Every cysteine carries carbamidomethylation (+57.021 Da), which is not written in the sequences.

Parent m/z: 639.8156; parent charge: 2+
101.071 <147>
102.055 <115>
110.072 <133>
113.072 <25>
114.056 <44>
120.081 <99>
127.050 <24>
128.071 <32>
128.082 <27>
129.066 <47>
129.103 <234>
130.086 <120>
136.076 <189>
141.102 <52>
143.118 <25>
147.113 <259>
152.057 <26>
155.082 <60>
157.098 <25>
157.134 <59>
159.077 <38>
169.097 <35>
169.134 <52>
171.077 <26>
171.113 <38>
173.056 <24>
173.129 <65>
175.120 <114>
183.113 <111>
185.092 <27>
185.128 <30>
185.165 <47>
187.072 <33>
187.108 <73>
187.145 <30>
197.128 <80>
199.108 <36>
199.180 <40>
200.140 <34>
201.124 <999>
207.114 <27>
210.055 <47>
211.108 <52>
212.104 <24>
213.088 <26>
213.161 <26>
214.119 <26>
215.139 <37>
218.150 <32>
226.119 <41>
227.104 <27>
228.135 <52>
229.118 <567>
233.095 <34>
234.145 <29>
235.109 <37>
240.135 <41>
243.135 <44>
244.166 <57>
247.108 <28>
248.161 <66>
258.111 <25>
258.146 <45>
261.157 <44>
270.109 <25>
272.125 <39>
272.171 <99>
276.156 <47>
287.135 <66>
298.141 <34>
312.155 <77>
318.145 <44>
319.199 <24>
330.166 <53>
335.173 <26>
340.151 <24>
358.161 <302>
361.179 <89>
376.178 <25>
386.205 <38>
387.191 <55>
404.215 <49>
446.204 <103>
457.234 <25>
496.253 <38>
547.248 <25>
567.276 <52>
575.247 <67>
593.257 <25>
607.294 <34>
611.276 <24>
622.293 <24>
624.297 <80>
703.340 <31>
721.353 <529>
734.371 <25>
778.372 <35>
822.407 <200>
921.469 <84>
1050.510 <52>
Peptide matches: {"DLEVTPGYQEK": "99%"}
Modifications: none
Elemental formula: C56H87N13O21
Mass error: +2.1 ppm
Matched intensity: 64%
From protein: NADH dehydrogenase [ubiquinone] 1 alpha subcomplex subunit 12 (CELE_Y116A8C.30, E8MDW0)
Position in protein: 140-150
Taxon: Caenorhabditis elegans
Observed mass: 1277.617 Da
Labelled peaks: imm Q (101.071); imm E (102.055); y1-18 (129.103); y1-17 (130.086); imm Y (136.076); y1 (147.113); internal-PG (155.082); internal-TP-28 (171.113); internal-TP (199.108); a2 (201.124); b2-18 (211.108); internal-LE-28 (215.139); b2 (229.118); internal-LE (243.135); internal-QE (258.111); y2-18 (258.146); y2 (276.156); internal-PGY (318.145); a3 (330.166); b3-18 (340.151); b3 (358.161); y6^2 (361.179); y3-18 (386.205); y3-17 (387.191); y3 (404.215); internal-PGYQ (446.204); b4 (457.234); y4 (567.276); internal-PGYQE (575.247); y5 (624.297); y6-18 (703.340); y6 (721.353); y7 (822.407); y8 (921.469); y9 (1050.510)

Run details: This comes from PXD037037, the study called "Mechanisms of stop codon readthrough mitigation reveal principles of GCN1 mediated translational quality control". The study covers Caenorhabditis elegans and Homo sapiens. Enzymatic digestion was performed using trypsin. Acquired on Q Exactive HF with HCD.